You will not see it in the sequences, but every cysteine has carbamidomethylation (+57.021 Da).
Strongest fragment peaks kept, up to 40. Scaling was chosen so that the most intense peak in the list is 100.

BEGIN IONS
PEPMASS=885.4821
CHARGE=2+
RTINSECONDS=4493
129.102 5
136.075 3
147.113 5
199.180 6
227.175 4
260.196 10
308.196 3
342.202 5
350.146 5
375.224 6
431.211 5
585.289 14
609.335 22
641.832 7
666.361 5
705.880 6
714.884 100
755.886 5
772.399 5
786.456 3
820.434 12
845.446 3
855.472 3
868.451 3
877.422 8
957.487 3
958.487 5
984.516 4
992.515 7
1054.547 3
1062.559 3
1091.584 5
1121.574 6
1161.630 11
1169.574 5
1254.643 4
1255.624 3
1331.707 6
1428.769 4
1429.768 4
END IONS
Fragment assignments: 147.113 [y1]; 260.196 [y2]; 375.224 [y3]; 609.335 [y5]; 855.472 [y7]; 984.516 [y8]; 1121.574 [y9]; 1331.707 [y11]; 666.361 [y11^2]; 1428.769 [y12]; 714.884 [y12^2]; 772.399 [y13^2]; 227.175 [b2]; 342.202 [b3]; 786.456 [b7]; 1062.559 [b9]; 1161.630 [b10]; 755.886 [b13^2]; 129.102 [y1-H2O]; 705.880 [y12-H2O^2]; 820.434 [y14-NH3^2]; 199.180 [a2]; 308.196 [internal PPL]; 350.146 [internal PHD]; 1429.768 [y12 13C]
Likeliest peptide: LLDPPLHEFVPHDLK
Confidence in the match: confident, 99%
Also possible: n/a
Mods: none
Molecular formula: C84H128N20O22
Theoretical neutral mass: 1768.9512 Da
Bond coverage: 11 of 14
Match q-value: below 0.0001
Measured neutral mass: 1768.950 Da

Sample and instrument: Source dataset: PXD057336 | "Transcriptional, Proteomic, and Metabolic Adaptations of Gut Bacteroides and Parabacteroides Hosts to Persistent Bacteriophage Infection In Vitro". Peptides were produced with trypsin as the protease. Fragmentation by HCD; spectra measured on Orbitrap Exploris 480.